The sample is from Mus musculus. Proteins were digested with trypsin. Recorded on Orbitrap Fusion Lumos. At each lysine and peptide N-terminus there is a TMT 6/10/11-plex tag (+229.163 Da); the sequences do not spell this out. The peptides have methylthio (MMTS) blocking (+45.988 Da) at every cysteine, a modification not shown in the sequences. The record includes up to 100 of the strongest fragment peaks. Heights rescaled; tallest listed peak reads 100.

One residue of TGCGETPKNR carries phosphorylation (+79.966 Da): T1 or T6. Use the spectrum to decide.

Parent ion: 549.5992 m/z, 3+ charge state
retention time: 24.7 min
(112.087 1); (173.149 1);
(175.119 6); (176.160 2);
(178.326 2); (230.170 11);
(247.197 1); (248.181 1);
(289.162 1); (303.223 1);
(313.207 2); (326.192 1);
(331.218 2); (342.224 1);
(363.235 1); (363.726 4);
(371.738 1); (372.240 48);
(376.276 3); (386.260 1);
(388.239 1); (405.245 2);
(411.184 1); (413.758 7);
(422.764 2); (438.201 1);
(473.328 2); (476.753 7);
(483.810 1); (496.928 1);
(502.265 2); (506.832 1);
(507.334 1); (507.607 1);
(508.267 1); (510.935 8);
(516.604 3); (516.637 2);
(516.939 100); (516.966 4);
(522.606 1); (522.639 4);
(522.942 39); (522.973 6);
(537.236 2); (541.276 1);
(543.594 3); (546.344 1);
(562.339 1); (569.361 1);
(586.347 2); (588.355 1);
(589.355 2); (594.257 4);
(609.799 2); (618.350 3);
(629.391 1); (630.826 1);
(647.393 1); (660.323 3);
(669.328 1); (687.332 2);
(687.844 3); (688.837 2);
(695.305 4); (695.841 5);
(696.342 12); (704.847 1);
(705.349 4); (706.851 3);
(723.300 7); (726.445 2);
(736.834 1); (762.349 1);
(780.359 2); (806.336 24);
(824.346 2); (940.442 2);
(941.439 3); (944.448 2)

Site: T6. Peptide: TGCGET[+79.9663]PKNR. Judged by b1 at 331.218, b4 at 594.257 and b5 at 723.300, the fit is to T6 and not to T1.

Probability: 99%
Fragment assignments: 516.939 is parent-H3PO4+++, 372.240 is y4++, 806.336 is b6-H3PO4, 230.170 is cleaved tag, 723.300 is b5, 413.758 is y5-H3PO4++, 175.119 is y1, 594.257 is b4, 695.305 is a5, 363.726 is y4-NH3++, 687.844 is b9-H3PO4++, 543.594 is parent-H2O+++, 609.799 is y9-H3PO4++, 331.218 is b1, 537.236 is b3, 726.445 is y4-NH3, 289.162 is y2, 569.361 is int(PKN), 303.223 is a1, 630.826 is b8-H3PO4++, 629.391 is y3-NH3, 388.239 is b2, 112.087 is imm. R-NH3, 736.834 is b9++